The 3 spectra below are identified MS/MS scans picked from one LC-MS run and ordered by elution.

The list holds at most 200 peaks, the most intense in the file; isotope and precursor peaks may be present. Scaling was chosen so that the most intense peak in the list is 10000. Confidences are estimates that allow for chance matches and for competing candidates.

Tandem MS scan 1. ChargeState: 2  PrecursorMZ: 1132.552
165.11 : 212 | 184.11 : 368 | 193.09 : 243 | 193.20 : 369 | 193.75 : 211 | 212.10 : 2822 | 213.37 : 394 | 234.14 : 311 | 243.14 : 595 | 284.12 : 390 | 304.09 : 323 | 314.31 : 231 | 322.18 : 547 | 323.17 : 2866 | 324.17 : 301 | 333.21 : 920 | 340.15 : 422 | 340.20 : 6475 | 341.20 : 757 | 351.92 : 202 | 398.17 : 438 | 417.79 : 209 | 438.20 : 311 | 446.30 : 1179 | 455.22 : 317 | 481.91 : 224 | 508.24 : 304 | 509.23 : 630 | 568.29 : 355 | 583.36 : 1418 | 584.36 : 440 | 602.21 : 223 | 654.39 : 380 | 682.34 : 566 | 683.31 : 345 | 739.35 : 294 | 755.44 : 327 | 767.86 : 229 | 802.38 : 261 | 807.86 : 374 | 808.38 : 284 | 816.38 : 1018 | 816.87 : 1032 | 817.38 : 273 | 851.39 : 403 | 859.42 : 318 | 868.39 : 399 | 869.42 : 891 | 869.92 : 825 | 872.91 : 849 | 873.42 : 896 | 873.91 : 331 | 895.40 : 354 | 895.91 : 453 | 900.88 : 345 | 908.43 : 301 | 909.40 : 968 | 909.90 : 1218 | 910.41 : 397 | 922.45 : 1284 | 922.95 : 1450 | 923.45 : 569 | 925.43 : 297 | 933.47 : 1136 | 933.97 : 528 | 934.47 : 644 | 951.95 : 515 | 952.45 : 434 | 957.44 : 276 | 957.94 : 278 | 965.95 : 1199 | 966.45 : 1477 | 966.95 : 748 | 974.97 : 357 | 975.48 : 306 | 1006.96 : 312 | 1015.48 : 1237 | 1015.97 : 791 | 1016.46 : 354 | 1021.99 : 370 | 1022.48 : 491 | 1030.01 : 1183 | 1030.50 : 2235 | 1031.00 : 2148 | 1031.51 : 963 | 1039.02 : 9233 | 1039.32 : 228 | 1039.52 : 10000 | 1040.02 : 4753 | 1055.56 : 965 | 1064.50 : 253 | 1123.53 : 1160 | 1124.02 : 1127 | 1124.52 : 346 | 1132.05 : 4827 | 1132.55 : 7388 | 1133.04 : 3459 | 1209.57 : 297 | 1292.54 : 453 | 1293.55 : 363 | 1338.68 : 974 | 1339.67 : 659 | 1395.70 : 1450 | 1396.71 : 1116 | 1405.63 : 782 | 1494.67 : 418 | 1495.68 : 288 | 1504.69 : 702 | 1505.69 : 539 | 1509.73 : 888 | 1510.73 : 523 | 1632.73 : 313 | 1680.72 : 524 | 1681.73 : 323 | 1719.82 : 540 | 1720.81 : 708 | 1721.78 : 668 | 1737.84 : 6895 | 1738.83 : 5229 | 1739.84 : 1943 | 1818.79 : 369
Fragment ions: y2 = 234.14; y3 = 333.21; y4 = 446.30; y5 = 583.36; y6 = 654.39; y7 = 755.44; y9 = 1055.56; y12 = 1338.68; y13 = 1395.70; y14 = 1509.73; y16 = 1737.84; y16(2+) = 869.42; y17(2+) = 933.47; y19(2+) = 1039.02; b3 = 284.12; b4 = 398.17; b8 = 868.39; b9 = 925.43; b16 = 1680.72; b17(2+) = 909.40; b18(2+) = 965.95; b19(2+) = 1015.48; y16-H2O = 1719.82; y16-NH3 = 1720.81; y19-H2O(2+) = 1030.01; y19-NH3(2+) = 1030.50; b5-H2O = 508.24; b5-NH3 = 509.23; b17-NH3(2+) = 900.88; b18-NH3(2+) = 957.44; b19-NH3(2+) = 1006.96; prec-NH3(2+) = 1123.53; prec(2+) = 1132.05; internal PN-CO = 184.11; internal PN = 212.10; internal NK = 243.14; internal AHI = 322.18; internal PNK = 340.20; internal DPNK = 455.22; internal PNKPM = 568.29; internal PNKPMN = 682.34; internal PNK M+1 = 341.20; y5 M+1 = 584.36; y16(2+) M+1 = 869.92; b17(2+) M+1 = 909.90; b17(2+) M+2 = 910.41; y17(2+) M+1 = 933.97; y17(2+) M+2 = 934.47; b18-NH3(2+) M+1 = 957.94; b18(2+) M+1 = 966.45; b18(2+) M+2 = 966.95; b19(2+) M+1 = 1015.97; y19-NH3(2+) M+1 = 1031.00; y19-NH3(2+) M+2 = 1031.51; y19(2+) M+1 = 1039.52; y19(2+) M+2 = 1040.02; prec(2+) M+1 = 1132.55; y12 M+1 = 1339.67; y13 M+1 = 1396.71; y14 M+1 = 1510.73; b16 M+1 = 1681.73; y16 M+1 = 1738.83; y16 M+2 = 1739.84
Suggested sequence: ADPNKPMNGPGEWNTAHIVSK selected as M+1 (99%)
Explained intensity: 76% | Stretches of unproven order: A1-D2, P6-M7, P10-E12, W13-N14, S20-K21

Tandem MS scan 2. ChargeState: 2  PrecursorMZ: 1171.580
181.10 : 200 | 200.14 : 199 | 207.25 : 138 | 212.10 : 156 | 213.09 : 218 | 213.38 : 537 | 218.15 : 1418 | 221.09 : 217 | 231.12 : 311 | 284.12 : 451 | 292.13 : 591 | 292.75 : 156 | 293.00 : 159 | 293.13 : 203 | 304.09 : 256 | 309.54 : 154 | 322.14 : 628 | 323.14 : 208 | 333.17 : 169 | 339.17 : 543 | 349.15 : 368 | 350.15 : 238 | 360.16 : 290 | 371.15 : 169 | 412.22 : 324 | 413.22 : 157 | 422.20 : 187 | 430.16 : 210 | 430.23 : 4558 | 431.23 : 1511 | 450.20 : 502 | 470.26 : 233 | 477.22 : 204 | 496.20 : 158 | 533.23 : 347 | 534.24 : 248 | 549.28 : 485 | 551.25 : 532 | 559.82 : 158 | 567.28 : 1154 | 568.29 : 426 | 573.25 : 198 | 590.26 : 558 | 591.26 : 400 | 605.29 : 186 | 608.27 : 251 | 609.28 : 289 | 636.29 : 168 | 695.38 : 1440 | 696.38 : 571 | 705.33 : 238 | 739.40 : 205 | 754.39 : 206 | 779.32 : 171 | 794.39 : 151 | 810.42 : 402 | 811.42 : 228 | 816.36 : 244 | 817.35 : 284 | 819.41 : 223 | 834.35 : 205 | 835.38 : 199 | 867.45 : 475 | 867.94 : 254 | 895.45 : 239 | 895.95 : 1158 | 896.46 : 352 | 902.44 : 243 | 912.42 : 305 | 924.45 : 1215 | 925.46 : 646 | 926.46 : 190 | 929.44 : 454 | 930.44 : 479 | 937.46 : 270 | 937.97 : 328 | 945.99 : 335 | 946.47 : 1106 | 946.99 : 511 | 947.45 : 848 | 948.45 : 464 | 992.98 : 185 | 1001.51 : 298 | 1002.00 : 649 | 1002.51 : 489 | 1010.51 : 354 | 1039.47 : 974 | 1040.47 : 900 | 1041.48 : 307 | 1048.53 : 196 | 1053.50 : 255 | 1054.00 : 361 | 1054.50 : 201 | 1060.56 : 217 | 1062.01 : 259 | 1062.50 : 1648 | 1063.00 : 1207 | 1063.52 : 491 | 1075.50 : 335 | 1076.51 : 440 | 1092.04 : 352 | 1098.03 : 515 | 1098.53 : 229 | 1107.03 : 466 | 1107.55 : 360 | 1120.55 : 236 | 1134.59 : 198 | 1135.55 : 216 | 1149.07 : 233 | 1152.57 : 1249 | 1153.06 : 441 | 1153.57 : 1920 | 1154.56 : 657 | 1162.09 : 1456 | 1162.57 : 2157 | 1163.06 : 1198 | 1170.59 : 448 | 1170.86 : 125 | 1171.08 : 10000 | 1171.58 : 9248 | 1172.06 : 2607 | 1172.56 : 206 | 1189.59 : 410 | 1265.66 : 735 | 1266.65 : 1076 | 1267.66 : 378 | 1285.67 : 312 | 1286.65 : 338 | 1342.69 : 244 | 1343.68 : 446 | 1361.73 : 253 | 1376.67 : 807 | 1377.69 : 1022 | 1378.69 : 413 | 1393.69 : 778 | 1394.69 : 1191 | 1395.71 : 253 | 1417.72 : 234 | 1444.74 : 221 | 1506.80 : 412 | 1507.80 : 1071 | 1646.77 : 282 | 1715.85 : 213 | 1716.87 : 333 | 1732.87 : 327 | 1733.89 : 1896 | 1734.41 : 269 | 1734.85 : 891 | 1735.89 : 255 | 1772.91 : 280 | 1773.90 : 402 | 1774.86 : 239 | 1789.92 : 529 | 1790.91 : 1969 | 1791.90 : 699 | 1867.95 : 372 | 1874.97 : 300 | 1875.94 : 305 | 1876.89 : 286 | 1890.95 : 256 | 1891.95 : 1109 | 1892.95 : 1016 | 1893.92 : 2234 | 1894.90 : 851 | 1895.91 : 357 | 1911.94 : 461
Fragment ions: y2 = 218.15; y3 = 333.17; y4 = 430.23; y5 = 567.28; y6 = 695.38; y7 = 810.42; y8 = 924.45; y9 = 1039.47; y10 = 1152.57; y11 = 1265.66; y12 = 1394.69; y13 = 1507.80; y13(2+) = 754.39; y15 = 1733.89; y15(2+) = 867.45; y16 = 1790.91; y16(2+) = 895.95; y17 = 1891.95; y17(2+) = 946.47; y18(2+) = 1010.51; y19(2+) = 1092.04; y20(2+) = 1120.55; b3 = 322.14; b4 = 450.20; b5 = 551.25; b6 = 608.27; b7 = 705.33; b8 = 834.35; b9 = 947.45; b10 = 1076.51; b11 = 1189.59; b15 = 1646.77; b16 = 1774.86; b17 = 1911.94; b19(2+) = 1062.50; b20(2+) = 1098.03; y2-H2O = 200.14; y4-H2O = 412.22; y5-H2O = 549.28; y10-NH3 = 1135.55; y12-H2O = 1376.67; y12-NH3 = 1377.69; y15-H2O = 1715.85; y15-NH3 = 1716.87; y16-H2O = 1772.91; y16-NH3 = 1773.90; y17-H2O(2+) = 937.46; y18-H2O(2+) = 1001.51; y18-NH3(2+) = 1002.00; b5-H2O = 533.23; b6-H2O = 590.26; b8-H2O = 816.36; b8-NH3 = 817.35; b9-H2O = 929.44; b9-NH3 = 930.44; b17-H2O = 1893.92; b17-NH3 = 1894.90; b19-H2O(2+) = 1053.50; b19-NH3(2+) = 1054.00; a4 = 422.20; prec-H2O(2+) = 1162.09; prec-NH3(2+) = 1162.57; prec(2+) = 1171.08; internal PD = 213.09; internal GY = 221.09; internal GPE = 284.12; internal YQ = 292.13; internal GYQ = 349.15; internal YQ M+1 = 293.13; b3 M+1 = 323.14; y4 M+1 = 431.23; b5-H2O M+1 = 534.24; y5 M+1 = 568.29; b6-H2O M+1 = 591.26; y6 M+1 = 696.38; y7 M+1 = 811.42; y16(2+) M+1 = 896.46; y8 M+1 = 925.46; y8 M+2 = 926.46; y17-H2O(2+) M+1 = 937.97; b9 M+1 = 948.45; y18-NH3(2+) M+1 = 1002.51; y9 M+1 = 1040.47; y9 M+2 = 1041.48; b19-NH3(2+) M+1 = 1054.50; b19(2+) M+1 = 1063.00; b20(2+) M+1 = 1098.53; y10 M+1 = 1153.57; y10 M+2 = 1154.56; prec(2+) M+1 = 1171.58; y12-NH3 M+1 = 1378.69; y16 M+1 = 1791.90; y17 M+1 = 1892.95; b17-NH3 M+1 = 1895.91
Suggested sequence: TGYQTGPEIQ[+0.9840]ILDNDKHPDAK selected as M+1 (90%)
Explained intensity: 77% | Protein match: 3-keto-alpha-glucoside-1,2-lyase/3-keto-2-hydroxy-glucal hydratase domain-containing protein (SAMN05192540_1351, A0A1H4LLL6) | Stretches of unproven order: none

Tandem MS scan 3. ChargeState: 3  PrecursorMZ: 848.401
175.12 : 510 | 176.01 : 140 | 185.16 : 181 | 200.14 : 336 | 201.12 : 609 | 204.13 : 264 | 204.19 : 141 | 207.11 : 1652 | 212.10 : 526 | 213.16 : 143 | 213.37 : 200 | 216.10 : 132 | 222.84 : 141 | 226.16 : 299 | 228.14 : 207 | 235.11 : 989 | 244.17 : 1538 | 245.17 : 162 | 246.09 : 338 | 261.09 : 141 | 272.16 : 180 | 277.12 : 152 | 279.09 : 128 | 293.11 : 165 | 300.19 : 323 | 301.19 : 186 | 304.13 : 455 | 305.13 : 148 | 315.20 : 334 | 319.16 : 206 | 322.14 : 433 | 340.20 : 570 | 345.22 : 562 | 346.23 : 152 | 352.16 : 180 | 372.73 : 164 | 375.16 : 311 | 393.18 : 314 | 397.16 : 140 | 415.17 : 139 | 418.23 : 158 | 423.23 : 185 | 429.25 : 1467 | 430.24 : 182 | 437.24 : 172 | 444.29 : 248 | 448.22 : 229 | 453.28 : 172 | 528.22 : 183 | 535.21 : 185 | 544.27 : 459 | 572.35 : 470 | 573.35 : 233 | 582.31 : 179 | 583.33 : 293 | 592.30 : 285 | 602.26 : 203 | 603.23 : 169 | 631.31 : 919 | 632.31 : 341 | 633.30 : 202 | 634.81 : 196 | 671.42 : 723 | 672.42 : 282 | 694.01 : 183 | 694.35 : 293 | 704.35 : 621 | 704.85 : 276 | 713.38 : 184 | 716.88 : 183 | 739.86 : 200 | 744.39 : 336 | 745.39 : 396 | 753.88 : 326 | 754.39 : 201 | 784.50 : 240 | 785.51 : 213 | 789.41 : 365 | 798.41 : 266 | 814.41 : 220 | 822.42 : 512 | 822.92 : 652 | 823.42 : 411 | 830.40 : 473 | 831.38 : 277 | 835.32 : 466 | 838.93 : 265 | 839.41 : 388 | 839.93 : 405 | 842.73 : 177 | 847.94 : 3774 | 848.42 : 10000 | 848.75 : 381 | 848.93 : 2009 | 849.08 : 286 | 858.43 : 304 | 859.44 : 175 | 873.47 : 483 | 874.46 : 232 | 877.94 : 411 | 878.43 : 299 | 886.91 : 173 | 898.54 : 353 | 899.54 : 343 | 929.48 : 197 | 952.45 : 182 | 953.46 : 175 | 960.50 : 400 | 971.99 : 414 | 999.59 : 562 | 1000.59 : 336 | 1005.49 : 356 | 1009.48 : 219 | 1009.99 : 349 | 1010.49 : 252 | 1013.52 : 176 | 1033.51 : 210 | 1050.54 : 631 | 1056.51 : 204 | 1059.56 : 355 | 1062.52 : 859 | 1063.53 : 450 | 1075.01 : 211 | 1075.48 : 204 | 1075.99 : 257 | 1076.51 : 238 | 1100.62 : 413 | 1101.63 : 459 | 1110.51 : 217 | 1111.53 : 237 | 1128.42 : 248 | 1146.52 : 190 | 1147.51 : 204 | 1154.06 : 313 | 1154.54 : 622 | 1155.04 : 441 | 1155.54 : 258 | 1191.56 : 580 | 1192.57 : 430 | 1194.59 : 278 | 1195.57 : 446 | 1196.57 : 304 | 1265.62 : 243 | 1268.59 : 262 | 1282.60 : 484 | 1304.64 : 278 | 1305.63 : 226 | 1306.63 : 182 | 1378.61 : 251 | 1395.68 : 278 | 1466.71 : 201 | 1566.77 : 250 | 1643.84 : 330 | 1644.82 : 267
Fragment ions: y2 = 244.17; y3 = 315.20; y4 = 429.25; y5 = 544.27; y6 = 631.31; y7 = 744.39; y8 = 858.43; y9 = 1005.49; y10 = 1062.52; y11 = 1191.56; y12 = 1304.64; y13(2+) = 716.88; y15 = 1643.84; y15(2+) = 822.42; y17(2+) = 952.45; y18(2+) = 1009.48; y19(2+) = 1075.01; y20(2+) = 1110.51; y21(2+) = 1154.06; b2 = 235.11; b3 = 322.14; b4 = 393.18; y2-H2O = 226.16; y16-H2O(2+) = 877.94; b3-H2O = 304.13; b4-H2O = 375.16; a2 = 207.11; internal PNK = 340.20; internal PNKL = 453.28; y2 M+1 = 245.17; b3-H2O M+1 = 305.13; y4 M+1 = 430.24; y6 M+1 = 632.31; y15(2+) M+1 = 822.92; y15(2+) M+2 = 823.42; y18(2+) M+1 = 1009.99; y18(2+) M+2 = 1010.49; y10 M+1 = 1063.53; y11 M+1 = 1192.57
Suggested sequence: YASAMNMEPNKLEGFNLSDNAPK selected as M+2 (95%)
Explained intensity: 28% | Stretches of unproven order: Y1-A2, M7-E8, P9-N10, P22-K23

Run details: The biological material was derived from Maribacter sp. MAR_2009_72. Experimental condition: strain: MAR_2009_72 (DSM 29384); material: cells; medium: HaHa_100V with 0.3 g/L casamino acids; treatment: galactose; dose: 2 g/L; time: harvest at OD600 0.25. The sample was digested using trypsin. Data were collected with HCD fragmentation on Q Exactive HF.